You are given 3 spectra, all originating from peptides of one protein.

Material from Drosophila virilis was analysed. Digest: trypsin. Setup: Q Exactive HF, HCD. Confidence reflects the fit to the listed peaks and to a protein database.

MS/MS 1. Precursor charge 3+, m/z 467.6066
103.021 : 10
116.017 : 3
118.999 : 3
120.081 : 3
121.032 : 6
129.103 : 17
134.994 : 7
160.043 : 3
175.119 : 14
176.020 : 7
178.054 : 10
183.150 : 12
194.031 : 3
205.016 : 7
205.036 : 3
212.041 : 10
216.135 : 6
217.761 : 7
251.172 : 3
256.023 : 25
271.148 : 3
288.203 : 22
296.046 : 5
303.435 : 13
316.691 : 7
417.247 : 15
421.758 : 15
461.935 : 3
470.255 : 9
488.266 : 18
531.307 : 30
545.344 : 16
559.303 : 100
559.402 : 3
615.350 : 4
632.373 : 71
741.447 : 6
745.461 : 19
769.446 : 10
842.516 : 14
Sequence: RLMSAPLSKELR - very strong
Interpreted peaks: 559.303 (b_5) | 632.373 (y_5) | 531.307 (a_5) | 288.203 (y_2) | 745.461 (y_6) | 488.266 (b_4) | 545.344 (y_4) | 421.758 (y_7^2+) | 417.247 (y_3) | 175.119 (y_1) | 842.516 (y_7) | 769.446 (b_7) | 470.255 (b_4-H2O) | 316.691 (y_5^2+) | 741.447 (a_7) | 216.135 (int(SK)) | 615.350 (y_5-NH3) | 271.148 (b_5-H2O^2+) | 461.935 (prec-NH3^3+)

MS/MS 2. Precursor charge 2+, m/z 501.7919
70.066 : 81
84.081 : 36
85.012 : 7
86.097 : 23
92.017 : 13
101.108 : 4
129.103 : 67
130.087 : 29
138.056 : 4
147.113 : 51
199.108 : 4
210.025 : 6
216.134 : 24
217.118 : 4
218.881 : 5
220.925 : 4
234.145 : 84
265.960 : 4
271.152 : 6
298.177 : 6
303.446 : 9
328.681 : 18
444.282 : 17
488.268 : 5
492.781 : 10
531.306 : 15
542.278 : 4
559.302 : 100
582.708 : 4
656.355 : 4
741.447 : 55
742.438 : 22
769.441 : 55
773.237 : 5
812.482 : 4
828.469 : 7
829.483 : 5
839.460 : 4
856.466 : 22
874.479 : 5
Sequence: RLMSAPLSK - very strong
Interpreted peaks: 559.302 (b_5) | 234.145 (y_2) | 70.066 (P immonium) | 129.103 (y_1-H2O) | 741.447 (a_7) | 769.441 (b_7) | 147.113 (y_1) | 84.081 (K-NH3 immonium) | 130.087 (y_1-NH3) | 216.134 (y_2-H2O) | 86.097 (L/I immonium) | 856.466 (b_8) | 328.681 (b_6^2+) | 444.282 (y_4) | 531.306 (a_5) | 828.469 (y_8-H2O) | 271.152 (b_5-H2O^2+) | 298.177 (int(PLS)) | 488.268 (b_4) | 656.355 (b_6) | 542.278 (b_5-NH3) | 101.108 (K immonium) | 217.118 (y_2-NH3)

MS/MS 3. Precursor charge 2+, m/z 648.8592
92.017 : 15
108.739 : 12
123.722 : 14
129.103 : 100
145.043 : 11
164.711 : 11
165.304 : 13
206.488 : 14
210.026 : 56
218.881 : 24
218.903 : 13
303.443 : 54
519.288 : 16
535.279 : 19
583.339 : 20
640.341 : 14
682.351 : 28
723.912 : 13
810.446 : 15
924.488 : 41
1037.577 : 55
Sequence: MKLNKFVSSSR - very strong
Interpreted peaks: 1037.577 (y_9) | 924.488 (y_8) | 682.351 (y_6) | 583.339 (y_10^2+) | 535.279 (y_5) | 519.288 (y_9^2+) | 810.446 (y_7) | 640.341 (prec-NH3^2+)

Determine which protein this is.
KOW domain-containing protein (Dvir\GJ11849, B4LD51).

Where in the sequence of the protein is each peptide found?
MKLNKFVSSSR (1-11), RLMSAPLSK (28-36), RLMSAPLSKELR (28-39).

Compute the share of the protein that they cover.
Coverage = 23/149 residues = 15%.